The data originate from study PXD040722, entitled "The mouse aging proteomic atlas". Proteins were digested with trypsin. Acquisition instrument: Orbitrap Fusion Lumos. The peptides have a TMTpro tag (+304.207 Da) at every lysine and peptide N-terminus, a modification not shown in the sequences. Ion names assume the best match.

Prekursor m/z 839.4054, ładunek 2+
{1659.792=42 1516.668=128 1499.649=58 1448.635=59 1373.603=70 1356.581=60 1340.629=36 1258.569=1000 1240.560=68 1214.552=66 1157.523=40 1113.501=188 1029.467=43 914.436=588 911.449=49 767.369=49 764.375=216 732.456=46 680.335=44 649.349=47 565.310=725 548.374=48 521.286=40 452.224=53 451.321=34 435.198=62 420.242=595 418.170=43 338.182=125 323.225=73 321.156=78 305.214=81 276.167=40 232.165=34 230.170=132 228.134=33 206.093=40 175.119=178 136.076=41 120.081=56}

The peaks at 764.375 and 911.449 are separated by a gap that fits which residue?
The observed gap, 147.074, agrees with the residue mass of phenylalanine (F), 147.068.

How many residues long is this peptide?
Residues: 11.

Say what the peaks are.
120.081 imm F | 136.076 imm Y | 175.119 y1 | 228.134 int IN | 305.214 intact tag | 321.156 y2-NH3 | 338.182 y2 | 420.242 b1 | 435.198 y3-NH3 | 452.224 y3 | 521.286 b2 | 565.310 y4 | 649.349 b3 | 680.335 y5 | 764.375 b4 | 767.369 y6 | 911.449 b5 | 914.436 y7 | 1029.467 y8 | 1113.501 b7 | 1157.523 y9 | 1240.560 y10-H2O | 1258.569 y10 | 1340.629 b9

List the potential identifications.
N(deam)TQDFSDINYR 0.99

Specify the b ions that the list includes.
b1, b2, b3, b4, b5, b7 and b9.

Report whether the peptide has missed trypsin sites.
Missed cleavages: none.